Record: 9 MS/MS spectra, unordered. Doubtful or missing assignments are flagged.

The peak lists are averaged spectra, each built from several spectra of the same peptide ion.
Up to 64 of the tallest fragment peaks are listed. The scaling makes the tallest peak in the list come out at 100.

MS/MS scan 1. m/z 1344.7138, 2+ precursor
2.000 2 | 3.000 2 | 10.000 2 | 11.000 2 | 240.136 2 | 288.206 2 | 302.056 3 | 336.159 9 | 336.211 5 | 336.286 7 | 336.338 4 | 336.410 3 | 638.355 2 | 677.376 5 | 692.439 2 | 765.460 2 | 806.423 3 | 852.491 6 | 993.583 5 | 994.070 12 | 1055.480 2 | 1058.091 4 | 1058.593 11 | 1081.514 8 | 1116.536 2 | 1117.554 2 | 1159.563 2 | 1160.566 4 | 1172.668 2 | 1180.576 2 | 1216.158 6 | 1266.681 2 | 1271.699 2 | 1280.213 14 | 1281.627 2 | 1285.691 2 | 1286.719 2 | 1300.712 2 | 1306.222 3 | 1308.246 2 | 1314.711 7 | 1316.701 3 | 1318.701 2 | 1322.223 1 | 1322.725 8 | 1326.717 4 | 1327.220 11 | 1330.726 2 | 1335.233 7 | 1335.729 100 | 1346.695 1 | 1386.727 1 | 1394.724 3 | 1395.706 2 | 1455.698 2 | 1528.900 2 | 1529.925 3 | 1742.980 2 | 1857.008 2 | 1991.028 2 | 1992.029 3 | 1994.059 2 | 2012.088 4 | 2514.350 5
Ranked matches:
* EKSVEELNTELLN[+0.9840]LLREQFNLR: 0.85
Assignments: [(288.206, "y2"), (677.376, "y5"), (806.423, "y6"), (1529.925, "y12"), (765.460, "y12²⁺"), (994.070, "y16²⁺"), (1058.593, "y17²⁺"), (1172.668, "y19²⁺"), (1216.158, "y20²⁺"), (1280.213, "y21²⁺"), (1159.563, "b10"), (2012.088, "b17"), (2514.350, "b21"), (1285.691, "y10-H2O"), (1286.719, "y10-NH3"), (1742.980, "y14-NH3"), (1857.008, "y15-NH3"), (1271.699, "y21-NH3²⁺"), (240.136, "b2-H2O"), (1994.059, "b17-H2O"), (1335.729, "precursor-H2O²⁺")]

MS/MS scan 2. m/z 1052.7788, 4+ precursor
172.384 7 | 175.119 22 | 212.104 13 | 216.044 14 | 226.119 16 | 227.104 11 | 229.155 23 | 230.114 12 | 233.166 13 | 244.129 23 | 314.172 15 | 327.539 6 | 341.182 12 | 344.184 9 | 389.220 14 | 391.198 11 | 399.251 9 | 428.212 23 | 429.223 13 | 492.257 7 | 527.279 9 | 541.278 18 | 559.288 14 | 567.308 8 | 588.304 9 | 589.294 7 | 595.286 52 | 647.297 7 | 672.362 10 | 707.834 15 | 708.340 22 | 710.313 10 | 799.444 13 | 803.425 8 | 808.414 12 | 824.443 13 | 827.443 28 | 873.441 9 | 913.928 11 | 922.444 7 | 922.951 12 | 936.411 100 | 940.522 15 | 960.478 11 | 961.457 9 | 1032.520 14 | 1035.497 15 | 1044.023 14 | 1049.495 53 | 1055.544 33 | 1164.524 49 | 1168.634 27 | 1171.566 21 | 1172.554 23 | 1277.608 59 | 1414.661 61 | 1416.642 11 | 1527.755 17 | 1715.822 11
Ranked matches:
* E[-18.0106]QDTVSEVFSHPKTPLAQKFIQSTLHLDIPEDYQER: 0.90
Assignments: [(175.119, "y1"), (595.286, "y4"), (710.313, "y5"), (936.411, "y7"), (1049.495, "y8"), (1164.524, "y9"), (1277.608, "y10"), (1414.661, "y11"), (707.834, "y11²⁺"), (1527.755, "y12"), (1715.822, "y14"), (922.444, "y15²⁺"), (913.928, "y15-NH3²⁺"), (1044.023, "b19-H2O²⁺"), (212.104, "a2"), (227.104, "internal PE"), (389.220, "internal FIQ"), (708.340, "y11²⁺+i"), (922.951, "y15²⁺+i")]

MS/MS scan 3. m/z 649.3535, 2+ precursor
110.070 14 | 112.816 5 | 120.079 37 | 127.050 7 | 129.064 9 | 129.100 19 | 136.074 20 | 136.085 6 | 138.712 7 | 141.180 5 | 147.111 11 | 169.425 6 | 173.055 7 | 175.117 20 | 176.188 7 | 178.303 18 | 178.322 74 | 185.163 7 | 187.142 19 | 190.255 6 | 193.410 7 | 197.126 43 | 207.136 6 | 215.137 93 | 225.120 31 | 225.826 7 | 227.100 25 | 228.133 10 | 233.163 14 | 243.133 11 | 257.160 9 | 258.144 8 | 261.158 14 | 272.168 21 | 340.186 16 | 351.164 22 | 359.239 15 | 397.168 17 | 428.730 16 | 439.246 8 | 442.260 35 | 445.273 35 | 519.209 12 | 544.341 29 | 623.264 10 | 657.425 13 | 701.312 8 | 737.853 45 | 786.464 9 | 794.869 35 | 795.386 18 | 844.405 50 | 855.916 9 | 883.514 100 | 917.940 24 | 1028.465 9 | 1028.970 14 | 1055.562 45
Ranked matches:
* EIGDPELVGIQK: 0.99
Assignments: [(147.111, "y1"), (445.273, "y4"), (544.341, "y5"), (657.425, "y6"), (786.464, "y7"), (883.514, "y8"), (442.260, "y8²⁺"), (1055.562, "y10"), (243.133, "b2"), (129.100, "y1-H2O"), (257.160, "y2-H2O"), (258.144, "y2-NH3"), (225.120, "b2-H2O"), (397.168, "b4-H2O"), (623.264, "b6-H2O"), (215.137, "a2"), (340.186, "internal PEL"), (439.246, "internal PELV")]

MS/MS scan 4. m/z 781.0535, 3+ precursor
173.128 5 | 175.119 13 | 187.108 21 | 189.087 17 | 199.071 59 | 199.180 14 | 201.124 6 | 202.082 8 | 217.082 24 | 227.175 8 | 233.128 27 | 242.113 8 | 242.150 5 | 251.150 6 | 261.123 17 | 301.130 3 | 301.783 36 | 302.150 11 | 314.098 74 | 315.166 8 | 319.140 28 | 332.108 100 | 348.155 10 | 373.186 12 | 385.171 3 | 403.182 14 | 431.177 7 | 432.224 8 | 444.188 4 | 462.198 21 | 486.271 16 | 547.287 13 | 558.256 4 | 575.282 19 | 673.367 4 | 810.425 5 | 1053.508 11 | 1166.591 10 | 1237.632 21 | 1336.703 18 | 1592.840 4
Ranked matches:
* DTDVPYSNIVALNEHAAVLHY: 0.99
Assignments: [(319.140, "y2"), (432.224, "y3"), (673.367, "y6"), (810.425, "y7"), (1053.508, "y9"), (1166.591, "y10"), (1237.632, "y11"), (1336.703, "y12"), (217.082, "b2"), (332.108, "b3"), (431.177, "b4"), (301.130, "y2-H2O"), (575.282, "y10-NH3²⁺"), (199.071, "b2-H2O"), (314.098, "b3-H2O"), (189.087, "a2"), (403.182, "a4"), (202.082, "internal SN"), (233.128, "internal PY-CO"), (242.150, "internal AAV"), (251.150, "internal LH"), (261.123, "internal PY"), (315.166, "internal SNI"), (348.155, "internal PYS"), (462.198, "internal PYSN")]

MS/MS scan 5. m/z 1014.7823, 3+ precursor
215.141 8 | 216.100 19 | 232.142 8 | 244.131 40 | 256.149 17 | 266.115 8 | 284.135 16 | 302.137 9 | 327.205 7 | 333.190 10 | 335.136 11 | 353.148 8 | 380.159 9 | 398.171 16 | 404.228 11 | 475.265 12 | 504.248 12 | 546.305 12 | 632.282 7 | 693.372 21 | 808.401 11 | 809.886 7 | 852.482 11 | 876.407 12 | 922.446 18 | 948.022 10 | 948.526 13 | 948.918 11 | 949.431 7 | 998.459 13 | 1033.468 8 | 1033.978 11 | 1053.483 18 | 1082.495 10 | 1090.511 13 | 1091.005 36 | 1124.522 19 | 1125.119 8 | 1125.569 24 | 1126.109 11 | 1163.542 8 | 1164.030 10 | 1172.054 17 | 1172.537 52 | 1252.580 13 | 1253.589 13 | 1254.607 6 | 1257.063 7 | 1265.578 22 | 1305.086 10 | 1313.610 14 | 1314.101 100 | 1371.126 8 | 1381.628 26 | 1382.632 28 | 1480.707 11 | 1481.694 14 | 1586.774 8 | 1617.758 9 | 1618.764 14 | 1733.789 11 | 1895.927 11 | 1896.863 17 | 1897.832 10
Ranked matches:
* EATNPWYN[+0.9840]AVYDHVEQAMNDFAAATGR: 0.55
* EATNPWYNAVYDHVEQ[+0.9840]AMNDFAAATGR: 0.45
These differ only in where the modification sits.
Assignments under the best match: [(232.142, "y2"), (333.190, "y3"), (404.228, "y4"), (475.265, "y5"), (546.305, "y6"), (693.372, "y7"), (808.401, "y8"), (922.446, "y9"), (1053.483, "y10"), (1124.522, "y11"), (1252.580, "y12"), (1381.628, "y13"), (1480.707, "y14"), (1617.758, "y15"), (1033.468, "y19²⁺"), (1091.005, "y20²⁺"), (1172.537, "y21²⁺"), (1265.578, "y22²⁺"), (1314.101, "y23²⁺"), (1371.126, "y24²⁺"), (302.137, "b3"), (1082.495, "y20-NH3²⁺"), (1164.030, "y21-NH3²⁺"), (1257.063, "y22-NH3²⁺"), (1305.086, "y23-H2O²⁺"), (398.171, "b4-H2O"), (216.100, "internal TN"), (244.131, "internal AAT"), (1033.978, "y19²⁺+i"), (1253.589, "y12+i"), (1254.607, "y12+2i"), (1382.632, "y13+i"), (1481.694, "y14+i"), (1618.764, "y15+i")]

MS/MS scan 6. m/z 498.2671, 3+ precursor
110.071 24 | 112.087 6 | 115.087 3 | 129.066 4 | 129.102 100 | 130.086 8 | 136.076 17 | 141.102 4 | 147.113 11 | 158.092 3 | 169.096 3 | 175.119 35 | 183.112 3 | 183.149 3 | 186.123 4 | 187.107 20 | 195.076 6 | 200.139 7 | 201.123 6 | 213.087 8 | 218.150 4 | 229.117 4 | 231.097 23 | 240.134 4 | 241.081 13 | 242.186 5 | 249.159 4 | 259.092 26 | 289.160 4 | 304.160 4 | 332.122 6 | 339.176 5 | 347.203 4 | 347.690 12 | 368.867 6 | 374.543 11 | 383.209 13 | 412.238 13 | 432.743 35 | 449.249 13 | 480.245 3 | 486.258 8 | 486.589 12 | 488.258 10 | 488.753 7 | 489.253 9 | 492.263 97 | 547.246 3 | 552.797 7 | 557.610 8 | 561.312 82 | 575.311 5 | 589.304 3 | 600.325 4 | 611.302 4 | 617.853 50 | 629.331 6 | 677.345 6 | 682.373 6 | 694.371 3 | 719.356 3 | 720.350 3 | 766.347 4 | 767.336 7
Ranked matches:
* EEIKEVAPHRER: 0.99
Assignments: [(175.119, "y1"), (304.160, "y2"), (694.371, "y5"), (347.690, "y5²⁺"), (383.209, "y6²⁺"), (432.743, "y7²⁺"), (561.312, "y9²⁺"), (374.543, "y9³⁺"), (617.853, "y10²⁺"), (412.238, "y10³⁺"), (682.373, "y11²⁺"), (259.092, "b2"), (158.092, "y1-NH3"), (677.345, "y5-NH3"), (339.176, "y5-NH3²⁺"), (488.258, "y8-H2O²⁺"), (488.753, "y8-NH3²⁺"), (552.797, "y9-NH3²⁺"), (241.081, "b2-H2O"), (611.302, "b5-H2O"), (231.097, "a2"), (492.263, "precursor-H2O³⁺"), (141.102, "internal AP-CO"), (169.096, "internal AP"), (201.123, "internal EV-CO"), (229.117, "internal EV"), (242.186, "internal IK"), (110.071, "immonium H"), (112.087, "immonium R-NH3")]

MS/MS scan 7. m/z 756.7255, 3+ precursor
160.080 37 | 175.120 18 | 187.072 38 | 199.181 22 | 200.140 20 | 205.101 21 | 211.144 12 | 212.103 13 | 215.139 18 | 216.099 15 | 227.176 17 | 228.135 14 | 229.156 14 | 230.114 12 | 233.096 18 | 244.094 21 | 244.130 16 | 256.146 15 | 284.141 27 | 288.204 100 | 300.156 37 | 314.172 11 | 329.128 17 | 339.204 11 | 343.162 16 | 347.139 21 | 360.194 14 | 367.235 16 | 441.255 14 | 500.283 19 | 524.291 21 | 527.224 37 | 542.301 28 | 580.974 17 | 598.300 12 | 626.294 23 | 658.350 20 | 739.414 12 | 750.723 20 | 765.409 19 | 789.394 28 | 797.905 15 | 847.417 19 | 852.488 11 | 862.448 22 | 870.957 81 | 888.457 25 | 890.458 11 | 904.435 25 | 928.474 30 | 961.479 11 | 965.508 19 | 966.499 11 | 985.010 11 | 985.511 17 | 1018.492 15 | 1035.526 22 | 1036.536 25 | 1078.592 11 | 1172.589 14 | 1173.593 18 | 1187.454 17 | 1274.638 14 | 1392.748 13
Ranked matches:
* EGLIDPNHSVQIGIRTEFDK: 0.90
Assignments: [(965.508, "y8"), (1078.592, "y9"), (1392.748, "y12"), (765.409, "y13²⁺"), (870.957, "y15²⁺"), (928.474, "y16²⁺"), (985.010, "y17²⁺"), (187.072, "b2"), (300.156, "b3"), (244.130, "y2-H2O"), (862.448, "y15-NH3²⁺"), (750.723, "precursor-H2O³⁺"), (500.283, "internal IRTE"), (966.499, "y8+i"), (985.511, "y17²⁺+i")]

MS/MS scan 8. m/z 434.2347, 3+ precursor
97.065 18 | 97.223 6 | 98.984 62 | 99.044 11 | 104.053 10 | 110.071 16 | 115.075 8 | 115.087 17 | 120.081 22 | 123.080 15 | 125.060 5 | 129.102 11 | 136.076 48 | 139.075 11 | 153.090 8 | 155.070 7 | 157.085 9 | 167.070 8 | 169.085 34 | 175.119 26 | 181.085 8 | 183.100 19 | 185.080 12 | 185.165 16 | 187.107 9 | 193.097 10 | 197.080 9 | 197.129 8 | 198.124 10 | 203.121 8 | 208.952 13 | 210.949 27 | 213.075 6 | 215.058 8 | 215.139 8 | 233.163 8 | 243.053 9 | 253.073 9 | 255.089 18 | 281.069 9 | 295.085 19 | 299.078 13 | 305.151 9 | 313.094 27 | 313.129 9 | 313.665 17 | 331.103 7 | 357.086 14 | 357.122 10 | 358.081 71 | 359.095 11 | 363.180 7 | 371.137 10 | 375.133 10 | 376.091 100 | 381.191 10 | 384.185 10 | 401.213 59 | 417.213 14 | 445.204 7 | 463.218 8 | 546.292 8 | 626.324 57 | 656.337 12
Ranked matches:
* ELGYLVPQPER: 0.90
Assignments: [(175.119, "y1"), (401.213, "y3"), (626.324, "y5"), (313.665, "y5²⁺"), (463.218, "b4"), (384.185, "y3-NH3"), (305.151, "y5-NH3²⁺"), (445.204, "b4-H2O"), (215.139, "a2"), (136.076, "immonium Y")]

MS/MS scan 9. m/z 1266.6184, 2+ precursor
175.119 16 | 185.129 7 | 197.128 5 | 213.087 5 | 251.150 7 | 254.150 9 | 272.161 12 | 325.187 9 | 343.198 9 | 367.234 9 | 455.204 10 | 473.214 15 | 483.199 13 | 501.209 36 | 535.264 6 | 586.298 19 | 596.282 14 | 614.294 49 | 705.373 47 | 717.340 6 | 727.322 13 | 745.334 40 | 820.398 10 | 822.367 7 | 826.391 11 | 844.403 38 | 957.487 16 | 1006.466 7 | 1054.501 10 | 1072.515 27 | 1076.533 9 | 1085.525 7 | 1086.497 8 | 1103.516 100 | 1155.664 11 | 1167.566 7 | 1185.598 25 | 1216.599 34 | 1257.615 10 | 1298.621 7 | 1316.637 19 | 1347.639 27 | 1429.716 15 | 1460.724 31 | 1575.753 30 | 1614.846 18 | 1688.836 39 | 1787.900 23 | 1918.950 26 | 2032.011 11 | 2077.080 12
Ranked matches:
* ESFHLMVLDLMLPGEDGLSIC[+57.0215]R: 0.99
Assignments: [(175.119, "y1"), (535.264, "y4"), (705.373, "y6"), (820.398, "y7"), (1006.466, "y9"), (1103.516, "y10"), (1216.599, "y11"), (1347.639, "y12"), (1460.724, "y13"), (1575.753, "y14"), (1688.836, "y15"), (1787.900, "y16"), (1918.950, "y17"), (2032.011, "y18"), (501.209, "b4"), (614.294, "b5"), (745.334, "b6"), (844.403, "b7"), (957.487, "b8"), (1072.515, "b9"), (1185.598, "b10"), (1316.637, "b11"), (1429.716, "b12"), (1086.497, "y10-NH3"), (1076.533, "y19-NH3²⁺"), (483.199, "b4-H2O"), (596.282, "b5-H2O"), (727.322, "b6-H2O"), (826.391, "b7-H2O"), (1054.501, "b9-H2O"), (1298.621, "b11-H2O"), (473.214, "a4"), (586.298, "a5"), (717.340, "a6"), (1257.615, "precursor-H2O²⁺"), (251.150, "internal HL")]

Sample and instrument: The specimen is from Escherichia coli. Precursors were fragmented using HCD.